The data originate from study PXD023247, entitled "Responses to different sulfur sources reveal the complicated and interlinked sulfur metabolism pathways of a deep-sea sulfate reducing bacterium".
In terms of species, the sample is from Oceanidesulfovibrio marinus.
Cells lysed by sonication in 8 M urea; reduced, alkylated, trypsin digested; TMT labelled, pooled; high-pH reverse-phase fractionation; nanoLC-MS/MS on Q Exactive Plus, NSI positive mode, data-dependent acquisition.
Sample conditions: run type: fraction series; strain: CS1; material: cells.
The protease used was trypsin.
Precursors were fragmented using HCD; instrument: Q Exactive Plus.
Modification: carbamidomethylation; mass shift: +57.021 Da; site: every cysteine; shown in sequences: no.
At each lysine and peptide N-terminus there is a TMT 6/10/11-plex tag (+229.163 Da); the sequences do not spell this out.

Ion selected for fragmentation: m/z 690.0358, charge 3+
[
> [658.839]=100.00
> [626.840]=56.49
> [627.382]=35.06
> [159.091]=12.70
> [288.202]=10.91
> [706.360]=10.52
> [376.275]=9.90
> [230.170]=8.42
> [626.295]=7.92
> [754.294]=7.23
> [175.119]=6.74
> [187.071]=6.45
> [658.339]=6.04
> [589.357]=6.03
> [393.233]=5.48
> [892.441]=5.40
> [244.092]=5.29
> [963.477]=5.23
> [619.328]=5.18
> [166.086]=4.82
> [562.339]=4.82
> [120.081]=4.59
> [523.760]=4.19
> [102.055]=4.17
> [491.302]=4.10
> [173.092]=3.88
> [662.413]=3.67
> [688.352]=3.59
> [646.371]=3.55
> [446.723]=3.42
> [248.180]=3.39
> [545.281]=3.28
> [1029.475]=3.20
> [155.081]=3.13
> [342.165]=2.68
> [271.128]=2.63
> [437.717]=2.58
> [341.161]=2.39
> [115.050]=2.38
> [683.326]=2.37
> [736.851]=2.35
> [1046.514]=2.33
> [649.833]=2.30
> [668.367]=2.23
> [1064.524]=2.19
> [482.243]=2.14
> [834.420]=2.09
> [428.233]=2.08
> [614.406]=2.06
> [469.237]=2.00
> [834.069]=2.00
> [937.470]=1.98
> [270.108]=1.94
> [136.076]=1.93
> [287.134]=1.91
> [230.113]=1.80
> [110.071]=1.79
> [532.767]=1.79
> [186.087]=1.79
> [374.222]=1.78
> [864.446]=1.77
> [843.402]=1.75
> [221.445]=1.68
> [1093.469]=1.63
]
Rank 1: AVLTM[+15.9949]ESGETIEADK - 0.90
Modified residues: oxidation on M5; Chemical formula: C82[13C]8H152N18[15N]2O32S; Calculated monoisotopic mass: 2067.0811 Da; Intensity explained: 8%; Bond coverage: 4 of 14; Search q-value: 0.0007; Order not shown by the fragments: A1-T4, M5-E12
Ion assignments:
102.055 imm E
230.170 cleaved tag
376.275 y(1)
491.302 y(2)
562.339 y(3)
614.406 b(4)